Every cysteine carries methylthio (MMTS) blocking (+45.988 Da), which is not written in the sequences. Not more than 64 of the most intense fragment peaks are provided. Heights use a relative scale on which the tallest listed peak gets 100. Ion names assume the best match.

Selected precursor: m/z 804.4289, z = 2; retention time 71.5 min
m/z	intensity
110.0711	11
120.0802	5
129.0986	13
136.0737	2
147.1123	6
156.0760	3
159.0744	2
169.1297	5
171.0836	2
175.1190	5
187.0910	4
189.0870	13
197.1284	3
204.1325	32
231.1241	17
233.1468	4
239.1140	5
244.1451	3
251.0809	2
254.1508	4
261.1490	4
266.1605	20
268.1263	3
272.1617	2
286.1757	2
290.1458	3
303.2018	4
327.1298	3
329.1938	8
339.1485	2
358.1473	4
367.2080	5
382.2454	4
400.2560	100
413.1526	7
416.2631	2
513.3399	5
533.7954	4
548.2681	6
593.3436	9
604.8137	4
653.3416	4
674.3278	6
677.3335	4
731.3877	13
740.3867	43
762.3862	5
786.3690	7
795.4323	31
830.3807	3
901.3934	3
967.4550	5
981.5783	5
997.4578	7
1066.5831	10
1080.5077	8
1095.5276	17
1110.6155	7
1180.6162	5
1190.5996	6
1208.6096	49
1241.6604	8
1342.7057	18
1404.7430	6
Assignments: no ion series assigned
Sequence: unassigned
Neutral mass: 1606.843 Da

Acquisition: The sample was taken from Heligmosomoides polygyrus bakeri. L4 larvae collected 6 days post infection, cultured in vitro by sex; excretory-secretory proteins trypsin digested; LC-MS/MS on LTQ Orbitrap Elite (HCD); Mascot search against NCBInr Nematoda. Sample conditions: material: excretory-secretory products; time: L4 stage (6 days post infection). Digested with trypsin. Analysis was carried out on LTQ Orbitrap Elite.